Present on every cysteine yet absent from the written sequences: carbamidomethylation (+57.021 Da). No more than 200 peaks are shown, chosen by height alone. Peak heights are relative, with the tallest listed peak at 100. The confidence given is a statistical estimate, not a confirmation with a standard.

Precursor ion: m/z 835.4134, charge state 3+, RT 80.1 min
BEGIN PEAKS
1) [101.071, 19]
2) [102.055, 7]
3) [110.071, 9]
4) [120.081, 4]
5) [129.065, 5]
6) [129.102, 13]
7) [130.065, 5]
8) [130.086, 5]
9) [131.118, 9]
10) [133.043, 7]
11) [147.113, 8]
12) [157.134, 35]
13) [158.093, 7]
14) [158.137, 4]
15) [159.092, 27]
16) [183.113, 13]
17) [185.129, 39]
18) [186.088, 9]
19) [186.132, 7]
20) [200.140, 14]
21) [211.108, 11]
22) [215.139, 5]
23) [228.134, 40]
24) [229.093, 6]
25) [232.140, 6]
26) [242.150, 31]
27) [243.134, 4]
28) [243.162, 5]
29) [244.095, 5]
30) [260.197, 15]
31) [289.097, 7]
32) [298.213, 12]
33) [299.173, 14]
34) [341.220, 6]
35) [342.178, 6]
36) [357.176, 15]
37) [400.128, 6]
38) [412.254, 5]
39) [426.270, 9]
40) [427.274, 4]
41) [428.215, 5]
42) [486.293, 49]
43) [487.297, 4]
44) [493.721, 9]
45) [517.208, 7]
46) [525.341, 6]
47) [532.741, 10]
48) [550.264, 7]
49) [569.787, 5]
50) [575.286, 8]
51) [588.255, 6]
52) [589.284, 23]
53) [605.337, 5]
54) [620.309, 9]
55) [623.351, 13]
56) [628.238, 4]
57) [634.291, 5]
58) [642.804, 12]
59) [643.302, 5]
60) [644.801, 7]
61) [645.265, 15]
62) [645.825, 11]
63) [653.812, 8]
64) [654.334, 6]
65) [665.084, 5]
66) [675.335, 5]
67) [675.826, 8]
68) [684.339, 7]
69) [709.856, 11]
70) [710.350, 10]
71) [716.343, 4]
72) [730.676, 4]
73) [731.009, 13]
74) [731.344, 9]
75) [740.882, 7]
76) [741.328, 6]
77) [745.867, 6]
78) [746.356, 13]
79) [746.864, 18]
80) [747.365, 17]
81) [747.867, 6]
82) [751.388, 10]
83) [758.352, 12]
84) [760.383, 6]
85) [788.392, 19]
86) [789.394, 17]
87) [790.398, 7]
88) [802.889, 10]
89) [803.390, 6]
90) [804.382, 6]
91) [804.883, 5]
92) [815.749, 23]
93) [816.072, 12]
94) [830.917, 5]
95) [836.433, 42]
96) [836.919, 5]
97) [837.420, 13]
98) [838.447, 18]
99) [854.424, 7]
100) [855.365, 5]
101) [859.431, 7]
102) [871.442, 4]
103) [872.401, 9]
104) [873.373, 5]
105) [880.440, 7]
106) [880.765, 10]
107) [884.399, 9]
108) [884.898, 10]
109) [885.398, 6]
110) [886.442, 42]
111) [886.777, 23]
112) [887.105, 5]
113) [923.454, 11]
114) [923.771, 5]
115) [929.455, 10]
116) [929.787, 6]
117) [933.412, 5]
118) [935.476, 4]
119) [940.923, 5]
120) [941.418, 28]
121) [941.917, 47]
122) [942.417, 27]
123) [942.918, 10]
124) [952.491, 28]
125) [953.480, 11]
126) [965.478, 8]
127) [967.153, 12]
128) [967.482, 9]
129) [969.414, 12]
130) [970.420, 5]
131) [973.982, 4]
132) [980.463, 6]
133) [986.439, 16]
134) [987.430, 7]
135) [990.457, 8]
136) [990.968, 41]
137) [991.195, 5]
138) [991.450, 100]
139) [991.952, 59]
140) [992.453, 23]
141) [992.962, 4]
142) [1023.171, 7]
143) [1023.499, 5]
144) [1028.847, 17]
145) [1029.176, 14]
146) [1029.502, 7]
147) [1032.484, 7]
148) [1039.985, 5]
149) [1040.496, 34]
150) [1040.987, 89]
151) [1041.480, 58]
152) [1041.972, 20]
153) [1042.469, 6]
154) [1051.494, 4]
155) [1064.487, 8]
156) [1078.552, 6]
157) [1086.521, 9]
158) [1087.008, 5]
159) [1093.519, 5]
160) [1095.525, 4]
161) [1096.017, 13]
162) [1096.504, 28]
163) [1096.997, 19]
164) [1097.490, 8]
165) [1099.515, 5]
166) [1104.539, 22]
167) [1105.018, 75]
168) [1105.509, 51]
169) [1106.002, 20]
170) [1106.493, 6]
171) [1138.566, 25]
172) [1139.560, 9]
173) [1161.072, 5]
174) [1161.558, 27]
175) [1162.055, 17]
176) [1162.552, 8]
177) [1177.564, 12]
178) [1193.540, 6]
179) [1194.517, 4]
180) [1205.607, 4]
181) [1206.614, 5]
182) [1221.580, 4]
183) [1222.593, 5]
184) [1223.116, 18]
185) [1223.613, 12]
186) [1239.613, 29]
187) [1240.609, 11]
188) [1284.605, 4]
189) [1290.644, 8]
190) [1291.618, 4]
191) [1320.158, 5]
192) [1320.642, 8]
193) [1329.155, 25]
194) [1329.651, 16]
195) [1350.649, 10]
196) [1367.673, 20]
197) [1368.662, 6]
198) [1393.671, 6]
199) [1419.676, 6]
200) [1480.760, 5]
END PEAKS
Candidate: ALIQVVNCN[Deamidated]GERVFDGELQEGR
Conf.: doubtful, 35%
Also possible: ALIQVVN[Deamidated]CNGERVFDGELQEGR [doubtful, 5%]
What each peak is for the leading candidate: 101.07 [immonium Q], 102.06 [immonium E], 120.08 [immonium F], 133.04 [immonium C(cam)], 157.13 [a2], 158.09 [y1-NH3], 158.14 [a2+i], 185.13 [b2], 186.13 [b2+i], 232.14 [y2], 298.21 [b3], 426.27 [b4], 427.27 [b4+i], 525.34 [b5], 575.29 [y10^2], 746.36 [y13^2], 746.86 [y13^2+i], 747.37 [y13^2+2i], 747.87 [y13^2+3i], 788.39 [y7], 789.39 [y7+i], 790.40 [y7+2i], 940.92 [y16^2], 990.46 [y17^2], 1032.48 [y9-H2O], 1039.99 [y18^2]

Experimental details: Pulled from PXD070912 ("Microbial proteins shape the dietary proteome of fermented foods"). Sample details: material: tempeh; extract: SDS lysate, S-Trap tryptic peptides. Digestion protease: trypsin. How were the spectra acquired? On Orbitrap Exploris 480, using HCD.